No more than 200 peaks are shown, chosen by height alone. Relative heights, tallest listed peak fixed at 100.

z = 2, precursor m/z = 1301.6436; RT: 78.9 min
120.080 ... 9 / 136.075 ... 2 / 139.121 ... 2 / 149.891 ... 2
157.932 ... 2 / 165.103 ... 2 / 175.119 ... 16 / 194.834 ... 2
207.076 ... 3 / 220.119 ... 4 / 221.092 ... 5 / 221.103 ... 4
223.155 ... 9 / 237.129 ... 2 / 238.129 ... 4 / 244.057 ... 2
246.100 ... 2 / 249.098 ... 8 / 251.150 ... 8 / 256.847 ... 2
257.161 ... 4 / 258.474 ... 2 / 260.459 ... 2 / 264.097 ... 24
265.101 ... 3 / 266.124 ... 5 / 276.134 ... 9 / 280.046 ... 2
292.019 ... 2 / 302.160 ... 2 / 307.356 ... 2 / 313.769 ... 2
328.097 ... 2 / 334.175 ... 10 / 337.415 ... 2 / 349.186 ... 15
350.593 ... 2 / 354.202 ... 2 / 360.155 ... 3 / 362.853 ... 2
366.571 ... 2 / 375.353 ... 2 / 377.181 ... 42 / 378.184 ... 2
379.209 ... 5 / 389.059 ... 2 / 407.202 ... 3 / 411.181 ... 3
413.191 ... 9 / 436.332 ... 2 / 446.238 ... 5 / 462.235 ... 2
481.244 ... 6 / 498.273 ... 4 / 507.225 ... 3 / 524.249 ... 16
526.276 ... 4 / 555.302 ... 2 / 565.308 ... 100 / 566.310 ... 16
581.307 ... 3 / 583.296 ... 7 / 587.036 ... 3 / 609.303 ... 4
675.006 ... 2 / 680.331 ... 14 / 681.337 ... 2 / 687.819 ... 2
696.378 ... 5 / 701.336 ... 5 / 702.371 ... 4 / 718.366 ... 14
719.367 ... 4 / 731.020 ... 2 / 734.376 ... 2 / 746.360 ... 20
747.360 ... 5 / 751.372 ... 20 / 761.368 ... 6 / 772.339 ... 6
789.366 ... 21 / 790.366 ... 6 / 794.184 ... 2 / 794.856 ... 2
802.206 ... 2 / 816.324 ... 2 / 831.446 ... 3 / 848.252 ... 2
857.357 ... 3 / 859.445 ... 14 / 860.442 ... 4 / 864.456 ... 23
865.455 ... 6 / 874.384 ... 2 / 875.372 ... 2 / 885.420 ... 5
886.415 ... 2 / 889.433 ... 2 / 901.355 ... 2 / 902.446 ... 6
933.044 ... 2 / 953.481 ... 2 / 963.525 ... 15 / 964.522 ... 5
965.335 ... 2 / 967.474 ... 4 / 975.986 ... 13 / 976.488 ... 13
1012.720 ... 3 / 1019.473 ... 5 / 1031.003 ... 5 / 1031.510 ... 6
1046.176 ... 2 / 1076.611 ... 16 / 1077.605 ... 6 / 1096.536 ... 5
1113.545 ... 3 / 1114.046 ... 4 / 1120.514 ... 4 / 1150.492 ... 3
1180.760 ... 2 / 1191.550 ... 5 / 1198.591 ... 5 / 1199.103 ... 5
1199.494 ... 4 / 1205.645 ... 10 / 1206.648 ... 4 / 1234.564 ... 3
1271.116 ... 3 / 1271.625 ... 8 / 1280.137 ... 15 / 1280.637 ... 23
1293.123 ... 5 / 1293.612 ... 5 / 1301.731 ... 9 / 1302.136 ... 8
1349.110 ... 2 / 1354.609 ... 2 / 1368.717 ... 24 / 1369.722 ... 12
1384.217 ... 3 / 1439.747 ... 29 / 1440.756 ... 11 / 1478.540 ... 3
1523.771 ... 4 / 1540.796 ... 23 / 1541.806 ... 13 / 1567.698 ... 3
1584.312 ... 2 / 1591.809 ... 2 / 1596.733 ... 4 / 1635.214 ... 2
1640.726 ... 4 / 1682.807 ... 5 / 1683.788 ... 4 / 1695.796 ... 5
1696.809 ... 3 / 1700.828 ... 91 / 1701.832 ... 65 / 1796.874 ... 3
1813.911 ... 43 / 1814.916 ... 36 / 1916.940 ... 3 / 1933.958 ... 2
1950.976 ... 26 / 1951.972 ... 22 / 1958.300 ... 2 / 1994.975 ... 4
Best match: (carb)-YGLFQHIC(cam)TAYELVLADGSFVR, probability 99%
Modified residues: carbamylation on the N-terminus and carbamidomethylation on C8 | Theoretical neutral mass: 2601.2686 Da | Mass error: +1.6 ppm | Intensity explained: 72% | Backbone bonds with an ion: 18 of 21 | From protein: Delta(24)-sterol reductase (DHCR24, Q15392) | Position in protein: 180-201 | Taxon: Homo sapiens | Neutral mass: 2601.273 Da | Order taken from the database: G18-V21
Peak assignments: y1 at 175.12, y5 at 565.31, y6 at 680.33, y7 at 751.37, y8 at 864.46, y9 at 963.53, y10 at 1076.61, y11 at 1205.65, y12 at 1368.72, y13 at 1439.75, y14 at 1540.80, y15 at 1700.83, y16 at 1813.91, y17 at 1950.98, y17^2+ at 975.99, y19^2+ at 1113.55, y21^2+ at 1198.59, b1 at 207.08, b2 at 264.10, b3 at 377.18, b4 at 524.25, b6 at 789.37, b7 at 902.45, b10 at 1234.56, y2-NH3 at 257.16, y14-NH3 at 1523.77, y15-H2O at 1682.81, y15-NH3 at 1683.79, y16-NH3 at 1796.87, y17-NH3 at 1933.96, y17-NH3^2+ at 967.47, y18-H2O^2+ at 1031.00, b6-NH3 at 772.34, b7-NH3 at 885.42, a3 at 349.19, a6 at 761.37, precursor-NH3^2+ at 1293.12, internal HI-CO at 223.16, internal QH-CO at 238.13, internal HI at 251.15, internal QH at 266.12, internal FQ at 276.13, internal SFV at 334.18, internal QHI at 379.21, internal HIC(cam) at 411.18, internal FQH at 413.19, internal GLFQ at 446.24, internal LFQH at 526.28, imm. F at 120.08, imm. Y at 136.08, b2 iso1 at 265.10, b3 iso1 at 378.18, y5 iso1 at 566.31, y6 iso1 at 681.34, b6 iso1 at 790.37, y8 iso1 at 865.46, y9 iso1 at 964.52, y17^2+ iso1 at 976.49, y18-H2O^2+ iso1 at 1031.51, y10 iso1 at 1077.61, y19^2+ iso1 at 1114.05, y21^2+ iso1 at 1199.10, y11 iso1 at 1206.65, y12 iso1 at 1369.72, y13 iso1 at 1440.76, y14 iso1 at 1541.81, y15 iso1 at 1701.83, y16 iso1 at 1814.92, y17 iso1 at 1951.97

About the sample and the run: Species of origin: Homo sapiens. Sample details: clinical group: histologically normal; time: fetal; material: testis; extract: basic reversed-phase peptide fractionation; method: basic reversed-phase fractionation, LTQ Orbitrap Elite; fraction: 03. Proteins were cut into peptides with trypsin. Ion dissociation was performed by HCD.